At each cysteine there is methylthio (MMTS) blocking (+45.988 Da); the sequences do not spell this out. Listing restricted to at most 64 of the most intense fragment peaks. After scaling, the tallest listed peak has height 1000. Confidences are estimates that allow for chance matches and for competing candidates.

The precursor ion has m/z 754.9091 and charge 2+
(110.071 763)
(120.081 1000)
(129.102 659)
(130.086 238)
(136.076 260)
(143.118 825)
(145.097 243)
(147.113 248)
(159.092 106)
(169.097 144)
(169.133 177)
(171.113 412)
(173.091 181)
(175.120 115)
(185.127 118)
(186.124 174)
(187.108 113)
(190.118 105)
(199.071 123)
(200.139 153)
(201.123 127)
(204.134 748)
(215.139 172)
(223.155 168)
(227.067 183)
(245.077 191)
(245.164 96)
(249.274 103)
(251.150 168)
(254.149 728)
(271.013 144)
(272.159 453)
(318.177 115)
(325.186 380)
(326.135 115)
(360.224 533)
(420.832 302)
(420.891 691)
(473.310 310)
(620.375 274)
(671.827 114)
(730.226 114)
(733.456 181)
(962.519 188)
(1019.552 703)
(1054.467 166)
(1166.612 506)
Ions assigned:
| m/z | ion |
|---|---|
| 147.113 | y(1) +K |
| 204.134 | y(2) +G |
| 360.224 | y(4) +GV |
| 473.310 | y(5) +L |
| 620.375 | y(6) +F |
| 733.456 | y(7) +L |
| 962.519 | y(9) +ND |
| 1019.552 | y(10) +G |
| 1166.612 | y(11) +F |
| 171.113 | b(2) +GI |
| 272.159 | b(3) +T |
| 129.102 | y(1)-H2O |
| 130.086 | y(1)-NH3 |
| 186.124 | y(2)-H2O |
| 187.108 | y(2)-NH3 |
| 254.149 | b(3)-H2O |
| 325.186 | b(4)-H2O |
| 143.118 | a(2) |
| 145.097 | int TA-CO |
| 173.091 | int TA |
| 215.139 | int IT |
| 120.081 | Imm-F |
Possible peptides: {"GITAFGNDLFLGVGK": 0.99}
Mods: none | Chemical formula: C70H109N17O20 | Theoretical neutral mass: 1507.8035 Da | Mass error: +0.1 ppm | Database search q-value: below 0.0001 | From protein: LOW QUALITY PROTEIN: apolipophorins-like (LOC103505251, A0A3Q0IJI9) | Protein positions: 2352-2366 | Species: Diaphorina citri | Order taken from the database: G1-I2, N7-D8, G12-V13

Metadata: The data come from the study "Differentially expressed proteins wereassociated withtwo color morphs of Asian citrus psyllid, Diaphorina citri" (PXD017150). The sample was prepared from Diaphorina citri. Digest: trypsin. Measured on Q Exactive.